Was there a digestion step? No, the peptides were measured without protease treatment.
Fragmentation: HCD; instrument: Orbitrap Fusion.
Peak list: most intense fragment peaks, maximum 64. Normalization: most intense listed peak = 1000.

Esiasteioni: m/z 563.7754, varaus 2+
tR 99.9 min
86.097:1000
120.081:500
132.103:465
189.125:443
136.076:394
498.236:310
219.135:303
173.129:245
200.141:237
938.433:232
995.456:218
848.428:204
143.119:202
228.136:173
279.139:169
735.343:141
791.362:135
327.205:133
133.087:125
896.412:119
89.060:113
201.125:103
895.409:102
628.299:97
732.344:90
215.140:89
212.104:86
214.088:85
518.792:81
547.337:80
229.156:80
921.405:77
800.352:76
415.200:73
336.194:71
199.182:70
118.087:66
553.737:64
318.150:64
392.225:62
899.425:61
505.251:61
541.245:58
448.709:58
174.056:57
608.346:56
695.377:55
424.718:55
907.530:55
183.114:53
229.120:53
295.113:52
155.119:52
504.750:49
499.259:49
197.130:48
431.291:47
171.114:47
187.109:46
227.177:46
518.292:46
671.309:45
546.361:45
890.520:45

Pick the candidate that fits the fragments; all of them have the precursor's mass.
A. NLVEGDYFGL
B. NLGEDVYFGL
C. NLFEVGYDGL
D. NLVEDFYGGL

Select A (NLVEGDYFGL). Matched b and y fragment ions: 13 for A, 10 for B, 6 for C and 9 for D.

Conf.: 99%
Fragment ions:
imm(L/I)	86.10
imm(F)	120.08
y1	132.10
y2	189.13
imm(Y)	136.08
a2	200.14
b8	938.43
b9	995.46
b2	228.14
b7	791.36
b3	327.21
internal VE-28	201.13
b6	628.30
b8-17	921.41
y7	800.35
y3	336.19
y8	899.43
internal VE	229.12
y4	499.26
y2-18	171.11
y6	671.31